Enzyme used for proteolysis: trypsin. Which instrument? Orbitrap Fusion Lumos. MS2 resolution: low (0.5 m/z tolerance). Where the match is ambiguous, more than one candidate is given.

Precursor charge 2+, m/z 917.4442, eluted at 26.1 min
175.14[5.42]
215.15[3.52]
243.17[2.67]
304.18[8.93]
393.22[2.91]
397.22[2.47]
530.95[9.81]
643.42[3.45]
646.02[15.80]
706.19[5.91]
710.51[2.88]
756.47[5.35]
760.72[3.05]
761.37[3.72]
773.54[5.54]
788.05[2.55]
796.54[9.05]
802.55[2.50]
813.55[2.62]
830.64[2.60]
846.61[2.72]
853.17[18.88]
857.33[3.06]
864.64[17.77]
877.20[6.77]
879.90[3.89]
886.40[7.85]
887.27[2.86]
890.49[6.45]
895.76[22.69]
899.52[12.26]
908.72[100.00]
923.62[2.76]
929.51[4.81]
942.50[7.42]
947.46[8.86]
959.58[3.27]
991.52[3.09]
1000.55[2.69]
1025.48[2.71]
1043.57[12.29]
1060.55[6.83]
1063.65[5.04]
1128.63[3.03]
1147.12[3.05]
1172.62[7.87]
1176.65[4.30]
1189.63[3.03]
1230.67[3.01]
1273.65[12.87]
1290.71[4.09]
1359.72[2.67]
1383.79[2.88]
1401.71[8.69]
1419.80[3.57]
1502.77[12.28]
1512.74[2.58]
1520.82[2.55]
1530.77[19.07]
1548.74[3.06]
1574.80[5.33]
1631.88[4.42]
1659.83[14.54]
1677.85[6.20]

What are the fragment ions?
y1 +R = 175.14 | y2 +E = 304.18 | y6 = 773.54 | y8 +GE = 959.58 | y9 +T = 1060.55 | y9++ = 530.95 | y10 +E = 1189.63 | y11 +T = 1290.71 | y11++ = 646.02 | y12 +E = 1419.80 | y12++ = 710.51 | y13 +T = 1520.82 | y14++ +A = 796.54 | y15++ +L = 853.17 | b2 +EL = 243.17 | b13 = 1401.71 | b14 +E = 1530.77 | b15 +E = 1659.83 | y5-NH3 = 643.42 | y8-NH3 = 942.50 | y10-NH3 = 1172.62 | y11-NH3 = 1273.65 | y14-NH3 = 1574.80 | b4-H2O = 397.22 | b8-H2O = 857.33 | b13-H2O = 1383.79 | b14-H2O = 1512.74 | a2 = 215.15 | a15 = 1631.88 | y9-NH3 or b10-H2O = 1043.57 | y13-H2O or a14 = 1502.77 | parent-H2O++ = 908.72

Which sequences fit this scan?
ELATETETGELAREER - 99%

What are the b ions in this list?
b2, b13, b14 and b15.

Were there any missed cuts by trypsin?
Cleavage was missed after R13, for a total of 1.